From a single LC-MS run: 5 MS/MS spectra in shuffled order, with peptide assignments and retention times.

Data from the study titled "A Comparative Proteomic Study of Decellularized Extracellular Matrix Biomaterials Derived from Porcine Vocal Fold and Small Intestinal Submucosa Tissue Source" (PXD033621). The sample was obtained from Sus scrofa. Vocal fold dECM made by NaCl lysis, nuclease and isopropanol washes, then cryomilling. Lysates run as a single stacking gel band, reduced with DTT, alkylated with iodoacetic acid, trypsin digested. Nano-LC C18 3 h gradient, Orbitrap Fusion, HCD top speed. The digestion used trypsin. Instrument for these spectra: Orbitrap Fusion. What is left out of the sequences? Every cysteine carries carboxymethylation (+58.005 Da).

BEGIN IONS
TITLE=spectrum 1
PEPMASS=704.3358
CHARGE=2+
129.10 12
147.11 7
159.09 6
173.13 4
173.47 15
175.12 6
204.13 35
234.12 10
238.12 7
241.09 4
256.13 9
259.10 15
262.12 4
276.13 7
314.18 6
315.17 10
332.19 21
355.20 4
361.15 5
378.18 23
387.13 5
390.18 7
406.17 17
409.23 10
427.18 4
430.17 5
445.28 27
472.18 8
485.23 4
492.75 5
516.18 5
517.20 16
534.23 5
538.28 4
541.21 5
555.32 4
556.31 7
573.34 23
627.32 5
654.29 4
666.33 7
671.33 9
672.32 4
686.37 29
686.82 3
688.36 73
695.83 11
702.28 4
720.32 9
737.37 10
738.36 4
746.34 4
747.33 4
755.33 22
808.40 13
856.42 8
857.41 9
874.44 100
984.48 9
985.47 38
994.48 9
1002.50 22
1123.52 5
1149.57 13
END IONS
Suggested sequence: GSNFQWN[Deamidated]QLQGK
Match confidence: 99%
Other contenders: n/a
Peak labels: y1+ (147.11); y2+ (204.13); y3+ (332.19); y4+ (445.28); y5+ (573.34); y6+ (688.36); y7+ (874.44); y8+ (1002.50); y9+ (1149.57); b3+ (259.10); b4+ (406.17); b5+ (534.23); b6+ (720.32); y1-H2O+ (129.10); y3-H2O+ (314.18); y3-NH3+ (315.17); y5-NH3+ (556.31); y6-NH3+ (671.33); y7-NH3+ (857.41); y8-NH3+ (985.47); b3-H2O+ (241.09); b5-NH3+ (517.20); a4+ (378.18); precursor-NH3++ (695.83); int NF-CO (234.12); int NF (262.12); int FQ (276.13); int NFQ (390.18); int QWN[Deamidated] (430.17); int N[Deamidated]QLQ (485.23); immonium W (159.09)
Eluted at 55.0 min

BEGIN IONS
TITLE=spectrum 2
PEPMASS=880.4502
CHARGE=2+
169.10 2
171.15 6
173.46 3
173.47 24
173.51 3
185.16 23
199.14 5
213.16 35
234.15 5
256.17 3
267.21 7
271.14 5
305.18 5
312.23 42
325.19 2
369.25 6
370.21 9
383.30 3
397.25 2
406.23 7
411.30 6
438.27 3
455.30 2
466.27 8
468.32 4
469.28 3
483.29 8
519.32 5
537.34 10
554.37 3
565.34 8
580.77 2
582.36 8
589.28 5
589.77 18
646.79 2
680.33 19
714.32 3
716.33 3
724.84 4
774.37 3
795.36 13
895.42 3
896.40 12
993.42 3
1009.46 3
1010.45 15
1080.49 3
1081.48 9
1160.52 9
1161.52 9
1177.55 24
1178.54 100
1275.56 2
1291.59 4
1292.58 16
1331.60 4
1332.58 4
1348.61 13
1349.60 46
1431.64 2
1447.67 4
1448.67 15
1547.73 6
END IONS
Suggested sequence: VIVVGNPANTN[Deamidated]CLTASK
Match confidence: 99%
Other contenders: n/a
Peak labels: y2+ (234.15); y3+ (305.18); y4+ (406.23); y5+ (519.32); y6+ (680.33); y7+ (795.36); y8+ (896.40); y9+ (1010.45); y10+ (1081.48); y11+ (1178.54); y11++ (589.77); y12+ (1292.58); y12++ (646.79); y13+ (1349.60); y14+ (1448.67); y14++ (724.84); y15+ (1547.73); y15++ (774.37); b2+ (213.16); b3+ (312.23); b4+ (411.30); b5+ (468.32); b6+ (582.36); y9-NH3+ (993.42); y11-H2O+ (1160.52); y11-NH3+ (1161.52); y11-H2O++ (580.77); y12-NH3+ (1275.56); y13-H2O+ (1331.60); y13-NH3+ (1332.58); y14-NH3+ (1431.64); y14-NH3++ (716.33); b6-NH3+ (565.34); a2+ (185.16); a4+ (383.30); a6+ (554.37); int PA (169.10); int VV-CO (171.15); int VV (199.14); int VVG (256.17); int VGN (271.14); int IVVG (369.25); int VVGN (370.21)
Eluted at 59.0 min

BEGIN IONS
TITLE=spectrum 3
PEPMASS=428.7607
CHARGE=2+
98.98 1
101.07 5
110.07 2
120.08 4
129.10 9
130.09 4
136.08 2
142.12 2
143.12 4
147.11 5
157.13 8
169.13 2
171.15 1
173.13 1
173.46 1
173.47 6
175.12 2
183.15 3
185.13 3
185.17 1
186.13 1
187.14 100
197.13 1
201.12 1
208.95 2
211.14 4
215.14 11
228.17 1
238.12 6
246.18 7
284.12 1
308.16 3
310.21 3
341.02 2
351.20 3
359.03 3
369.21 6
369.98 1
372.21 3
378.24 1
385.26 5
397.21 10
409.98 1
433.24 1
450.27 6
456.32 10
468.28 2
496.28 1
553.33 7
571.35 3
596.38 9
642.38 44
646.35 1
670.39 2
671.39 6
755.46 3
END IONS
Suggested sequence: TLAS[Formyl]PLVK
Match confidence: 90%
Other contenders: n/a
Peak labels: y1+ (147.11); y2+ (246.18); y4+ (456.32); y5+ (571.35); y6+ (642.38); y7+ (755.46); y7++ (378.24); b2+ (215.14); y1-H2O+ (129.10); y1-NH3+ (130.09); y2-H2O+ (228.17); y5-H2O+ (553.33); b2-H2O+ (197.13); a2+ (187.14); int LA-CO (157.13); int PL-CO (183.15); int LA (185.13); int PL (211.14); int AS[Formyl]P (284.12); int PLV (310.21); int LAS[Formyl]P (397.21)
Eluted at 39.8 min

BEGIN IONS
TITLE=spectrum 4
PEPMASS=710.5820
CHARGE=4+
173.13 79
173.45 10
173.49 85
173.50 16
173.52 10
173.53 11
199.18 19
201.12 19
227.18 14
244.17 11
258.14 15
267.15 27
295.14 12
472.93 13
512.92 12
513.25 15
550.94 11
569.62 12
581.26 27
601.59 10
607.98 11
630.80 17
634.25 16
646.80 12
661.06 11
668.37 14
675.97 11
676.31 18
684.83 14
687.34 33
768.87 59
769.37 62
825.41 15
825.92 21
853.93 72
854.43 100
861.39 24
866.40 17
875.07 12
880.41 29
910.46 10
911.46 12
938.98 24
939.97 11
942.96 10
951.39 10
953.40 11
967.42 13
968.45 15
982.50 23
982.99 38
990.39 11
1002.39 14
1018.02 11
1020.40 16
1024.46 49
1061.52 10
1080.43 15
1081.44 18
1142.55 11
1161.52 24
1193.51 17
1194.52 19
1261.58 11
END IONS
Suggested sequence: SLGPN[Deamidated]SCSASGLGLYIVHGPHVYCYK
Match confidence: 95%
Other contenders: n/a
Peak labels: y4+ (634.25); y7+ (967.42); y8+ (1024.46); y9+ (1161.52); y9++ (581.26); y10++ (630.80); y11++ (687.34); y12++ (768.87); y12+++ (512.92); y13++ (825.41); y14++ (853.93); y14+++ (569.62); y15++ (910.46); y16++ (938.98); y17++ (982.50); y18++ (1018.02); y19++ (1061.52); y23+++ (861.39); y24+++ (880.41); b2+ (201.12); b3+ (258.14); b11+ (1020.40); b11-H2O+ (1002.39); a2+ (173.13); y12+++ isotope (513.25); y12++ isotope (769.37); y13++ isotope (825.92); y14++ isotope (854.43); y17++ isotope (982.99)
Eluted at 92.0 min

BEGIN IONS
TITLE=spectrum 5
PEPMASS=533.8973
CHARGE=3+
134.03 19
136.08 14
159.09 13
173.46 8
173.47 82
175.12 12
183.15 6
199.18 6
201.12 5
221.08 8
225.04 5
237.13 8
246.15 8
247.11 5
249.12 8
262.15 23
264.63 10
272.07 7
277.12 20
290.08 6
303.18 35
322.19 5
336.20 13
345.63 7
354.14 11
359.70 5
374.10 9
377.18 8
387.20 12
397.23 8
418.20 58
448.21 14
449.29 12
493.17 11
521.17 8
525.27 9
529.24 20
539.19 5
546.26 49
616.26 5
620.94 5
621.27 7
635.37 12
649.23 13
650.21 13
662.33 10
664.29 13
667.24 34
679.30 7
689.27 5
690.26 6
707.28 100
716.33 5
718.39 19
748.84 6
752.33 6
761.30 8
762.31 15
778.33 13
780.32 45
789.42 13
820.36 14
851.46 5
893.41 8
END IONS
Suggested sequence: QM[Oxidation]DFELLCQN[Deamidated]GAR
Match confidence: 99%
Other contenders: n/a
Peak labels: y1+ (175.12); y2+ (246.15); y3+ (303.18); y4+ (418.20); y5+ (546.26); y6+ (707.28); y6++ (354.14); y7+ (820.36); b5+ (667.24); b6+ (780.32); b7+ (893.41); y5-NH3+ (529.24); y6-NH3+ (690.26); y6-NH3++ (345.63); b3-NH3+ (374.10); b4-NH3+ (521.17); b5-H2O+ (649.23); b5-NH3+ (650.21); b6-CH4SO+ (716.33); b6-H2O+ (762.31); a6+ (752.33); int FE-CO (249.12); int FE (277.12); int CQ (290.08)
Eluted at 73.7 min